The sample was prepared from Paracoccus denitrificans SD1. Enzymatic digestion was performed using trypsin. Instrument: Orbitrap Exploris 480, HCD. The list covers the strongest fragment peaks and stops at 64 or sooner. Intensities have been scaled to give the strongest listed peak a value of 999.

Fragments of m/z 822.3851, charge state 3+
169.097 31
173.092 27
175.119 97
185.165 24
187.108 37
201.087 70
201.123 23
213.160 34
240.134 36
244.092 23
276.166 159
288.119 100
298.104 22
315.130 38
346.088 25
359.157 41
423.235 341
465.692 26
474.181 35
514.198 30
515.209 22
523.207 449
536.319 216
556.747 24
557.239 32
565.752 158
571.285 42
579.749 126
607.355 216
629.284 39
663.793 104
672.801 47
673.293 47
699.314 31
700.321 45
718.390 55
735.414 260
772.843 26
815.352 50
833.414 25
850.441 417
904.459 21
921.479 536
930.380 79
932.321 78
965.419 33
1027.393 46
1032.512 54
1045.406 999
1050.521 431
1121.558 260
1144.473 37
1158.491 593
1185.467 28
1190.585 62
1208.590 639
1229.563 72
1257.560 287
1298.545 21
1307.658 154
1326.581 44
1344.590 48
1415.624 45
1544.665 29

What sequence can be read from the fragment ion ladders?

The precursor at m/z 822.3851, charge 3+, has a neutral mass of 2464.133 Da.

y series, read from the C-terminus, starting from water plus a proton (19.018):
y1 175.119: +156.101 = R
y2 276.166: +101.047 = T
y3 423.235: +147.069 = F
y4 536.319: +113.084 = L/I
y5 607.355: +71.036 = A
y6 735.414: +128.059 = Q
y7 850.441: +115.027 = D
y8 921.479: +71.038 = A
y9 1050.521: +129.042 = E
y10 1121.558: +71.037 = A
y11 1208.590: +87.032 = S
y12 1307.658: +99.068 = V
Taking the last y ion from MH+ leaves 1157.48 = a gap (residues unknown)

b series, N-terminal residue first, counted from a proton (1.007):
b(n) 571.285: +570.278 = a gap (residues unknown)
b(n) 700.321: +129.036 = E
b(n) 815.352: +115.031 = D
b(n) 930.380: +115.028 = D
b(n) 1045.406: +115.026 = D
b(n) 1158.491: +113.085 = L/I
b(n) 1257.560: +99.069 = V
b(n) 1344.590: +87.030 = S
b(n) 1415.624: +71.034 = A
b(n) 1544.665: +129.041 = E

Result: <gap 570.278>EDDDLVSAEADQALFTR, incomplete where a mass is shown. Leu and Ile weigh the same, so both are written L.

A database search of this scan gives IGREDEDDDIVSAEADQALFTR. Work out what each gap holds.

570.278 Da is IGRED, whose residues add up to 570.276.
Whole peptide: calculated 2464.135 Da, measured 2464.133.

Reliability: 99%
Fragment annotation: 169.097 internal-VS-H2O, 173.092 internal-AE-CO, 175.119 y(1), 185.165 internal-IV-CO, 187.108 internal-VS, 201.087 internal-AE, 213.160 internal-IV, 244.092 internal-DQ, 276.166 y(2), 288.119 internal-SAE, 315.130 internal-ADQ, 346.088 internal-DDD, 359.157 internal-SAEA, 423.235 y(3), 465.692 b(8)++, 514.198 b(9)-H2O++, 523.207 b(9)++, 536.319 y(4), 571.285 b(5), 579.749 b(10)++, 607.355 y(5), 629.284 b(11)++, 663.793 b(12)-H2O++, 672.801 b(12)++, 699.314 b(13)-H2O++, 700.321 b(6), 718.390 y(6)-NH3, 735.414 y(6), 772.843 b(14)++, 815.352 b(7), 833.414 y(7)-NH3, 850.441 y(7), 904.459 y(8)-NH3, 921.479 y(8), 930.380 b(8), 965.419 b(18)++, 1027.393 b(9)-H2O, 1032.512 y(9)-H2O, 1045.406 b(9), 1050.521 y(9), 1121.558 y(10), 1158.491 b(10), 1190.585 y(11)-H2O, 1208.590 y(11), 1229.563 a(11), 1257.560 b(11), 1307.658 y(12), 1326.581 b(12)-H2O, 1344.590 b(12), 1415.624 b(13), 1544.665 b(14)